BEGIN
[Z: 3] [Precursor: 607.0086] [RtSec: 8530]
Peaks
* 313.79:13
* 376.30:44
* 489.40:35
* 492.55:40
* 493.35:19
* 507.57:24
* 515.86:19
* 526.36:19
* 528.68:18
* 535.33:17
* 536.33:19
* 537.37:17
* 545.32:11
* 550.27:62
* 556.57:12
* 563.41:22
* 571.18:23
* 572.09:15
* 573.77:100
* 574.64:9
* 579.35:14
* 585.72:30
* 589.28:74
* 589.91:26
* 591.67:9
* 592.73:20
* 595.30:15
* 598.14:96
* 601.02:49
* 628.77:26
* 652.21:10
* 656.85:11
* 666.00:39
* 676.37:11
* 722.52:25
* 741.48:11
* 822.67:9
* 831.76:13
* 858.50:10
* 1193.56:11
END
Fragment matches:
  313.79 y3^2+
  376.30 y1
  489.40 y2
  515.86 y7^2+
  535.33 a3
  545.32 b3-18
  563.41 b3
  601.02 parent-18^3+
  628.77 y9^2+
  656.85 b10-18^2+
  666.00 b10^2+
  676.37 b4
  741.48 y4
  858.50 b6-18
  1193.56 b9
Leading candidate: [+229.1629]-FADILSMADHLK[+229.1629] 0.99
Modifications: a TMT 6/10/11-plex tag on the N-terminus and a TMT 6/10/11-plex tag on K12
Monoisotopic mass: 1818.0115 Da
Precursor error: -4.2 ppm
Bond coverage: 7 of 11
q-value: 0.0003
Source protein: F-box only protein 30 (FBXO30, Q8TB52)
Species: Homo sapiens
Precursor neutral mass: 1818.004 Da

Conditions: The sample was prepared from Homo sapiens. Proteolytic enzyme: trypsin. Spectra from Orbitrap Fusion Lumos, fragmentation method CID. Fragment m/z values are accurate only to about 0.5.